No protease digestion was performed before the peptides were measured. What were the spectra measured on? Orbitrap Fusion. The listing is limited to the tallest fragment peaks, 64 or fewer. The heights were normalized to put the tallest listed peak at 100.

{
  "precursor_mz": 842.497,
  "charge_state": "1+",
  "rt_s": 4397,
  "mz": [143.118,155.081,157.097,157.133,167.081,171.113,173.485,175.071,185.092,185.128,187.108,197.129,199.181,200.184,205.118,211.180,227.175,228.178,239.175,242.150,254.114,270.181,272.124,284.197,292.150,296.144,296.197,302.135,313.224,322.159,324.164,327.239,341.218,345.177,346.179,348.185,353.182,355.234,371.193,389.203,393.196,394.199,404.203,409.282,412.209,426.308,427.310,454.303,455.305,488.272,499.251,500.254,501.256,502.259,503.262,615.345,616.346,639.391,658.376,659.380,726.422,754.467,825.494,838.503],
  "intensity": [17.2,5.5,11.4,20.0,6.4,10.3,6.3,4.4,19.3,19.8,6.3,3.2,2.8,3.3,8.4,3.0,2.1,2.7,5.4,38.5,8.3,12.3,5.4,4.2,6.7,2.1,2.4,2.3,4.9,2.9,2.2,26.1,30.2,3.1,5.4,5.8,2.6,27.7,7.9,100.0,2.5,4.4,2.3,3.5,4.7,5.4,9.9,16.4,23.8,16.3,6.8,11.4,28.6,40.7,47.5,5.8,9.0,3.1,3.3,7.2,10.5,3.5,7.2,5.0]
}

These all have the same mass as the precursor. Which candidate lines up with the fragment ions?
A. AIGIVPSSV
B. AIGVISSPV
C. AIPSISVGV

Answer: A
Matched b and y ion counts: 9 for A, 6 for B and 2 for C.

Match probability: 99%
Explained peaks: 157.133 a2; 185.128 b2; 187.108 y2-H2O; 205.118 y2; 242.150 b3; 254.114 internal PSS-H2O; 270.181 internal GIV; 272.124 internal PSS; 284.197 internal IGI; 292.150 y3; 327.239 a4; 355.234 b4; 371.193 y4-H2O; 389.203 y4; 426.308 a5; 454.303 b5; 488.272 y5; 658.376 y7